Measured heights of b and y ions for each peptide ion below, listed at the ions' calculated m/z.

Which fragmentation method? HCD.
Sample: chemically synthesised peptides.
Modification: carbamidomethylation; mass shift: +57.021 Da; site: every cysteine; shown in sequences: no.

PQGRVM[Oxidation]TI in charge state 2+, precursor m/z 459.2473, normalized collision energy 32
132.102 29 y1
226.119 29 b2
233.150 26 y2
269.658 2 b5++
343.176 22 b6++
380.185 4 y3
393.700 19 b7++
439.241 8 b4
538.310 6 b5
685.345 10 b6
692.376 100 y6
786.393 4 b7
820.435 88 y7

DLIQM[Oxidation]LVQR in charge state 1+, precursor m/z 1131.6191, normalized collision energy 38
175.119 100 y1
229.118 78 b2
303.178 27 y2
342.202 76 b3
402.246 19 y3
470.261 34 b4
515.330 33 y4
617.296 12 b5

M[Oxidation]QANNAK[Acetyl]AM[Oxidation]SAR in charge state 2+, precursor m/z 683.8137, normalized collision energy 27
175.119 14 y1
246.156 10 y2
276.101 100 b2
333.188 36 y3
347.138 57 b3
461.181 21 b4
480.223 32 y4
510.748 2 y9++
546.267 8 y10++
551.261 78 y5
575.224 15 b5
610.296 5 y11++
646.261 20 b6
721.366 61 y6
792.403 42 y7
816.367 10 b7
887.404 3 b8
906.446 33 y8
1020.489 60 y9
1091.526 67 y10
1219.585 4 y11

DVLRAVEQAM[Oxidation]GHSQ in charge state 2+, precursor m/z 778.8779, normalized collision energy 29
147.076 26 y1
234.108 16 y2
371.167 21 y3
428.189 21 y4
484.288 5 b4
575.224 11 y5
615.288 16 y11++
646.261 11 y6
654.393 16 b6
662.327 63 b12++
671.830 5 y12++
705.843 100 b13++
721.364 53 y13++
774.320 5 y7
783.436 21 b7
903.362 5 y8
911.495 16 b8
982.532 16 b9
1129.567 16 b10
1186.589 16 b11

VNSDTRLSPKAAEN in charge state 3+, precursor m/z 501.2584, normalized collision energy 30
133.061 12 y1
214.119 18 b2
262.103 5 y2
333.140 4 y3
404.178 3 y4
543.799 29 y10++
601.312 5 y11++
629.325 12 y6
644.828 73 y12++
701.850 100 y13++